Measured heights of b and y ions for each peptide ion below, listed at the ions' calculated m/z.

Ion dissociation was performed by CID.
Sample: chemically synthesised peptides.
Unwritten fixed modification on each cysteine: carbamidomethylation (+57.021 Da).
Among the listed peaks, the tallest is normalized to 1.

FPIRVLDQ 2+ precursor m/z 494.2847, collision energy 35
147.076 <0.11> = y1
245.128 <0.22> = b2
262.103 <0.40> = y2
358.213 <0.05> = b3
363.737 <0.10> = b6^2
372.224 <0.03> = y6^2
375.187 <0.06> = y3
421.250 <1.00> = b7^2
474.256 <0.07> = y4
514.314 <0.11> = b4
613.382 <0.15> = b5
630.357 <0.22> = y5
726.466 <0.79> = b6
743.441 <0.47> = y6
840.494 <0.15> = y7
841.493 <0.69> = b7

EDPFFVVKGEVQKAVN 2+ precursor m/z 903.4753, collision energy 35
431.261 <0.03> = y4
489.198 <0.03> = b4
559.320 <0.03> = y5
636.266 <0.08> = b5
658.388 <0.04> = y6
659.380 <0.04> = y12^2
688.348 <0.02> = b12^2
732.914 <0.01> = y13^2
735.335 <0.17> = b6
752.396 <0.04> = b13^2
781.440 <1.00> = y14^2
787.431 <0.12> = y7
834.403 <0.18> = b7
837.448 <0.47> = b15^2
838.954 <0.16> = y15^2
844.452 <0.12> = y8
962.498 <0.02> = b8
972.547 <0.07> = y9
1019.520 <0.02> = b9
1071.616 <0.08> = y10
1148.562 <0.04> = b10
1170.684 <0.05> = y11
1247.631 <0.05> = b11
1317.753 <0.02> = y12
1375.689 <0.06> = b12

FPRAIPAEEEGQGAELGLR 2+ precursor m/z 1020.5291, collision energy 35
345.224 <0.02> = y3
401.230 <0.05> = b3
458.309 <0.23> = y4
472.267 <0.06> = b4
570.788 <0.01> = b10^2
585.351 <0.15> = b5
587.351 <0.03> = y5
658.388 <0.02> = y6
682.404 <0.02> = b6
691.839 <0.01> = b13^2
715.410 <0.07> = y7
727.357 <0.02> = b14^2
728.357 <0.03> = y14^2
753.441 <0.04> = b7
791.878 <0.02> = b15^2
820.418 <0.02> = y16^2
843.468 <0.03> = y8
848.420 <0.02> = b16^2
876.931 <0.02> = b17^2
882.483 <0.35> = b8
898.469 <0.83> = y17^2
900.490 <0.57> = y9
933.473 <0.05> = b18^2
946.995 <0.08> = y18^2
1011.526 <1.00> = b9
1029.532 <0.17> = y10
1140.568 <0.40> = b10
1158.575 <0.33> = y11
1197.590 <0.05> = b11
1287.618 <0.05> = y12
1325.648 <0.08> = b12
1358.655 <0.04> = y13
1382.670 <0.03> = b13
1453.707 <0.06> = b14
1455.707 <0.75> = y14
1568.792 <0.09> = y15
1582.750 <0.29> = b15
1639.829 <0.22> = y16
1695.834 <0.04> = b16
1752.855 <0.03> = b17
1865.939 <0.11> = b18

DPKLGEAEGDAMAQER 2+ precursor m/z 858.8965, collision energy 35
705.335 <0.02> = y6
752.857 <0.05> = y14^2
801.383 <1.00> = y15^2
840.410 <0.02> = b8
877.383 <0.01> = y8
1263.527 <0.01> = y12

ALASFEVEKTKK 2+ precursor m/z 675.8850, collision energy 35
256.166 <0.07> = b3
275.208 <0.07> = y2
343.198 <0.04> = b4
376.255 <0.15> = y3
431.256 <0.01> = y7^2
488.261 <0.03> = b9^2
490.266 <0.04> = b5
504.350 <0.34> = y4
548.306 <0.48> = y9^2
583.824 <1.00> = y10^2
602.832 <0.08> = b11^2
619.309 <0.08> = b6
633.393 <0.26> = y5
640.366 <0.08> = y11^2
718.377 <0.06> = b7
732.461 <0.35> = y6
847.420 <0.12> = b8
861.504 <0.40> = y7
975.515 <0.06> = b9
1008.572 <0.27> = y8
1076.562 <0.23> = b10
1095.604 <0.23> = y9
1166.642 <0.28> = y10
1204.657 <0.32> = b11

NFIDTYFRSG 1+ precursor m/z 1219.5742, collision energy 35
466.241 <0.01> = y4
629.304 <0.03> = y5
730.352 <1.00> = y6
754.341 <0.02> = b6
845.379 <0.04> = y7
901.409 <0.02> = b7
958.463 <0.02> = y8
1057.510 <0.15> = b8
1105.531 <0.03> = y9
1144.542 <0.04> = b9

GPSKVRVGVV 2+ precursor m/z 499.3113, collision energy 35
155.081 <0.05> = b2
217.155 <0.03> = y2
242.114 <0.11> = b3
362.727 <0.09> = b7^2
373.245 <0.02> = y4
378.758 <0.17> = y7^2
391.238 <0.14> = b8^2
422.274 <0.11> = y8^2
440.772 <0.94> = b9^2
469.277 <0.13> = b5
470.801 <0.21> = y9^2
529.346 <0.51> = y5
625.378 <0.15> = b6
628.414 <1.00> = y6
724.446 <0.07> = b7
756.509 <0.34> = y7
781.468 <0.06> = b8
843.541 <0.33> = y8
880.536 <0.09> = b9